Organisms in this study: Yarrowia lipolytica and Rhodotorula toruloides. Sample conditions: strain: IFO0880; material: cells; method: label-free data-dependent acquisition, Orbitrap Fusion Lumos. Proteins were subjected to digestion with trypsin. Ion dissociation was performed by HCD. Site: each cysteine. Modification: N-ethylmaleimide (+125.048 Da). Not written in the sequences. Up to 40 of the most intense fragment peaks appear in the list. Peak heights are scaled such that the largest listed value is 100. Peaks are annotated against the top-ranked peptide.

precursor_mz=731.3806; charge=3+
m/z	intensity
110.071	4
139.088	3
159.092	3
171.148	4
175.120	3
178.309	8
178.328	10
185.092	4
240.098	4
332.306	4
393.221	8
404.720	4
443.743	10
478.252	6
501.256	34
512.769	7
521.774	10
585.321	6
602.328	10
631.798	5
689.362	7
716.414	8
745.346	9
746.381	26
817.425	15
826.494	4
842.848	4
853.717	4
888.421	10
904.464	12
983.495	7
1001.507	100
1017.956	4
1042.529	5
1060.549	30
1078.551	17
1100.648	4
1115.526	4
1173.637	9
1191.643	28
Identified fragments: 175.120 y1 +R; 602.328 y6; 689.362 y7 +S; 746.381 y8 +G; 817.425 y9 +A; 904.464 y10 +S; 1001.507 y11 +P; 501.256 y11^2; 716.414 b7; 1078.551 b11; 1191.643 b12 +L; 983.495 y11-18; 585.321 b6-18; 393.221 b8-18^2; 443.743 b9-18^2; 1060.549 b11-18; 1173.637 b12-18; 185.092 internal PS; 110.071 immonium H
Peptide: HPPALSISTSSLPSAGSGSPVSR, probability 0.90
Modifications: none
Molecular formula: C93H154N28O33
Monoisotopic mass: 2191.1233 Da
Error: -1.5 ppm
Intensity explained: 74%
Bonds covered: 9 of 22
Measured neutral mass: 2191.120 Da